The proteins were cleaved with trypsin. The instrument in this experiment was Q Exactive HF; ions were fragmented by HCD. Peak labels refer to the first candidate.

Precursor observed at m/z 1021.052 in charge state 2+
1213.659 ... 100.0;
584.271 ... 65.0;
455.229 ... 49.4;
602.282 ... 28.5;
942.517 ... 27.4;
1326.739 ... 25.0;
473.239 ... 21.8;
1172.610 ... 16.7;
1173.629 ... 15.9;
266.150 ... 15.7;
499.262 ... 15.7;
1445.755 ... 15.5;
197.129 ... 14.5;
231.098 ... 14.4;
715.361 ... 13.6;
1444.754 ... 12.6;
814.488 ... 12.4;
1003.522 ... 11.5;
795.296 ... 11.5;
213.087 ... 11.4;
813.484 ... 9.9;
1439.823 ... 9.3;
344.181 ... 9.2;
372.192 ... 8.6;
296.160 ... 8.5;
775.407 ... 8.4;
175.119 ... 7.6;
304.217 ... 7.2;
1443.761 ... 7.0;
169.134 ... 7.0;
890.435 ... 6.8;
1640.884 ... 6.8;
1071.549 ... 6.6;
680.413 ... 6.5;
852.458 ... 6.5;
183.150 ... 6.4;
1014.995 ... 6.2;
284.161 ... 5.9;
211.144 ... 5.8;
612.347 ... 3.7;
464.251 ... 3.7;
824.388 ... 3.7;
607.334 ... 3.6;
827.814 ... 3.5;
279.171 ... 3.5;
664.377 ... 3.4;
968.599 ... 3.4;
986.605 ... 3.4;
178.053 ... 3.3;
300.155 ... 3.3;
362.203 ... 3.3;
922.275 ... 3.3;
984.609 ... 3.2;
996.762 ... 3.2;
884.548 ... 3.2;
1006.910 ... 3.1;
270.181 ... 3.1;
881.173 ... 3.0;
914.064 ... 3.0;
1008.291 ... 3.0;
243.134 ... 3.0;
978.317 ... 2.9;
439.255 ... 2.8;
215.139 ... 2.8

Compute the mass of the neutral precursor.
By the relation M = (m/z − 1.00728) × 2, M is 2040.089 Da.

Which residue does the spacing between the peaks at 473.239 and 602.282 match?
Taking the difference yields 129.043, in agreement with glutamate (E), residue mass 129.043.

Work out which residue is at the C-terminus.
It is lysine (K).

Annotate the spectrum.
362.203,y3
499.262,y4
612.347,y5
775.407,y6
890.435,y7
1003.522,y8
1213.659,y10
607.334,y10^2
1326.739,y11
1439.823,y12
372.192,b3
473.239,b4
602.282,b5
715.361,b6
455.229,b4-H2O
584.271,b5-H2O
183.150,int LP-CO
197.129,int LT-H2O
211.144,int LP
213.087,int TE-H2O
215.139,int LT
231.098,int TE
243.134,int EI
344.181,int LTE
439.255,int PILD

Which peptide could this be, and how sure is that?
* [Gln->pyro-Glu]-QFLTEILPILDYIHSQK - 99%

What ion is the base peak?
The ion y10 gives the peak at m/z 1213.659; it corresponds to the last 10 residues (PILDYIHSQK), charge 1+.

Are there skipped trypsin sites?
No site was missed.

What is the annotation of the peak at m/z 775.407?
The ion at m/z 775.407 is y6, corresponding to the last 6 residues (YIHSQK), charge 1+.

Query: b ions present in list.
b3, b4, b5 and b6.